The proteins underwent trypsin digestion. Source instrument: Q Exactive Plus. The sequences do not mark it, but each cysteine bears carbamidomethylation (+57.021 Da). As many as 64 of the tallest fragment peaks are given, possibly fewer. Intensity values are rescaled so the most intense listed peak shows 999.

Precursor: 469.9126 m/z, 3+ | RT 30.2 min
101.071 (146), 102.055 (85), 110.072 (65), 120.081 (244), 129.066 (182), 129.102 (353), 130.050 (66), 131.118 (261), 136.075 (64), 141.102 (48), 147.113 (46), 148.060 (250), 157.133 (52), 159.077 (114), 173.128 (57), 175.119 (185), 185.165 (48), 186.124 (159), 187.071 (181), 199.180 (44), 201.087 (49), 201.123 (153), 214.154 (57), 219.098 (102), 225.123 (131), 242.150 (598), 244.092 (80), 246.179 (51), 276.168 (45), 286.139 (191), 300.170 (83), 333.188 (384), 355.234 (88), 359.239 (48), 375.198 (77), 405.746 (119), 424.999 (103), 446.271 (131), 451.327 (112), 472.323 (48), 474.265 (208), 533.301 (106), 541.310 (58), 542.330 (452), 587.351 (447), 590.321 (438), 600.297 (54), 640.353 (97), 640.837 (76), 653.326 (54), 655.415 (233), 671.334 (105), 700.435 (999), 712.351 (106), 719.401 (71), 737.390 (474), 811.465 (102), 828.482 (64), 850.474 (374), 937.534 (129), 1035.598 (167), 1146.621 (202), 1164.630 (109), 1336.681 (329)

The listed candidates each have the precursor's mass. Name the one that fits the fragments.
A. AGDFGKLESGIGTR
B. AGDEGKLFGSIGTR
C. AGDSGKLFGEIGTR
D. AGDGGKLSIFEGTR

B fits best.

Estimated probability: 99%
Assignments: 101.071 [a2], 102.055 [imm E], 120.081 [imm F], 129.066 [b2], 175.119 [y1], 244.092 [b3], 276.168 [y2], 333.188 [y3], 446.271 [y4], 533.301 [y5], 590.321 [y6], 653.326 [b7-18], 671.334 [b7], 737.390 [y7], 850.474 [y8], 1035.598 [y10], 1146.621 [y11-18], 1164.630 [y11], 1336.681 [y13]